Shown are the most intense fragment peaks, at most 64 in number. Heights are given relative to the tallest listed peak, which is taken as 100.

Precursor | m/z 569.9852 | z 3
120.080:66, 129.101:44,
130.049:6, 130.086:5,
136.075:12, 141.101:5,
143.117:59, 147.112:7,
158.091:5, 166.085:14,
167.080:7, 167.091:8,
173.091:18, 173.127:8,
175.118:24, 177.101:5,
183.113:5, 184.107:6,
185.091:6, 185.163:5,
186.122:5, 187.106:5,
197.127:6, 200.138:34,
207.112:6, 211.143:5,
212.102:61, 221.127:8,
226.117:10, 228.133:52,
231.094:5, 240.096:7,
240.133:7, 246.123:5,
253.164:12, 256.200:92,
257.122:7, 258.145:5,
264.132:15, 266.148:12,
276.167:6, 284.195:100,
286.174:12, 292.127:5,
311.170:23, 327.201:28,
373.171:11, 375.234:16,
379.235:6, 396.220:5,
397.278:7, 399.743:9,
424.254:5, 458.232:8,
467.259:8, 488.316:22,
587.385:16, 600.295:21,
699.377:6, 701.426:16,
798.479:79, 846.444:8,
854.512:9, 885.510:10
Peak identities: {"175.118": "y1+", "276.167": "y2+", "375.234": "y3+", "488.316": "y4+", "587.385": "y5+", "701.426": "y6+", "798.479": "y7+", "399.743": "y7++", "228.133": "b2+", "327.201": "b3+", "600.295": "b6+", "158.091": "y1-NH3+", "396.220": "b4-H2O+", "467.259": "b5-H2O+", "129.101": "a1+", "200.138": "a2+", "240.133": "int(AVS-H2O)", "258.145": "int(AVS)", "311.170": "int(PNV)", "373.171": "int(VSAD)", "424.254": "int(PNVI)"}
Best candidate: (cam)-VAVSADPNVPNVIVTR 0.70
Observed mass: 1706.934 Da

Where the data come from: The sample: genotype: wild type. The protease used was trypsin. Ions fragmented via HCD.